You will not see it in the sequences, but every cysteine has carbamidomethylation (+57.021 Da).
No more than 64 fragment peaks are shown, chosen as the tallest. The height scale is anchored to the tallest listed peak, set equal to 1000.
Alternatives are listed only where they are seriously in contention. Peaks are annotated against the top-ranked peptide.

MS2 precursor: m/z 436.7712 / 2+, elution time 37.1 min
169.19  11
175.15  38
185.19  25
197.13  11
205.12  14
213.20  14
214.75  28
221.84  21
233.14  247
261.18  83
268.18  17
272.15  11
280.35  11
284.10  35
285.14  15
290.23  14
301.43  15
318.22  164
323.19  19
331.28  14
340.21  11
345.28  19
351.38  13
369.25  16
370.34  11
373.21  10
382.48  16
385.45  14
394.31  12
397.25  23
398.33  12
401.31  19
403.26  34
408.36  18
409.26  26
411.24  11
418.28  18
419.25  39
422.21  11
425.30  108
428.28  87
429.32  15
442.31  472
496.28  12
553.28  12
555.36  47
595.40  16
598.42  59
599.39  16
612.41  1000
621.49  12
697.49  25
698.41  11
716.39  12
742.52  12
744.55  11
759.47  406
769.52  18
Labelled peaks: y1+ 175.15; y4++ 221.84; a2+ 233.14; b2+ 261.18; b3+ 318.22; a4+ 403.26; y4-NH3+ 425.30; y4+ 442.31; y5+ 555.36; y6+ 612.41; y7+ 759.47
Peptide: LFGLPGIR
Match probability: 0.50
Other contenders: LFGLPGLR 0.50

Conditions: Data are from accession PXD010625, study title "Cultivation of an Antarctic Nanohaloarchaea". Sample conditions: run type: fraction series; organism: Candidatus Nanohaloarchaeum antarcticus with Halorubrum lacusprofundi (enrichment co-culture); material: cells (whole cell protein extract); extract: SDS-PAGE gel slice, in-gel trypsin digest; fraction: gel slice below 52 kDa. Protein cleavage by trypsin. The measurements were made on Orbitrap Fusion Lumos. Fragments were measured at unit resolution, so match them within 0.5 m/z.